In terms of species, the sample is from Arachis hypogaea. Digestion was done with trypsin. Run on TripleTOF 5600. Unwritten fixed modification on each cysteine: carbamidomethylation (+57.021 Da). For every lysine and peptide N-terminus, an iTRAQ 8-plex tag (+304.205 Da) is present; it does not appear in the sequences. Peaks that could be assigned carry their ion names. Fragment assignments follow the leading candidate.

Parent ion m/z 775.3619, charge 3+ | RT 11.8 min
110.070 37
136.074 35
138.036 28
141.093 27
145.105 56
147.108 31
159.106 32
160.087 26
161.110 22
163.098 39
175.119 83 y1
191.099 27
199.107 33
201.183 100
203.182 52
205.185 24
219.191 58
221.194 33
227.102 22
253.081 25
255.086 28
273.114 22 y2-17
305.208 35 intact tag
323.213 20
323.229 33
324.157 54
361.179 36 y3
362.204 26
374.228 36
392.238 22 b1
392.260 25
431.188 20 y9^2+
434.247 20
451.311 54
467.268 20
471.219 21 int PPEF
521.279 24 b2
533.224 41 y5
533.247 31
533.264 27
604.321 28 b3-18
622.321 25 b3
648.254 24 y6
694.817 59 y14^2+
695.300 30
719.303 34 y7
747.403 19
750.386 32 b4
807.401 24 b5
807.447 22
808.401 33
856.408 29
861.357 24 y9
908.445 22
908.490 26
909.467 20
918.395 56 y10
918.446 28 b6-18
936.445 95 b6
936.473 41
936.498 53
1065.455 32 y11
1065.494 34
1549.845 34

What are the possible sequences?
SETQGEPPEFGAAADGDADR
Posterior probability: 99%
Other possibilities: none close

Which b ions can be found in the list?
b1, b2, b3, b4, b5 and b6.

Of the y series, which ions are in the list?
y1, y3, y5, y6, y7, y9, y10, y11 and y14.

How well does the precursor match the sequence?
The calculated value is m/z 775.3575, and the resulting error is +5.7 ppm.

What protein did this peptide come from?
phosphoglucomutase (alpha-D-glucose-1,6-bisphosphate-dependent) (Ahy_A05g022320, A0A444Z2W0), residues 286 to 305.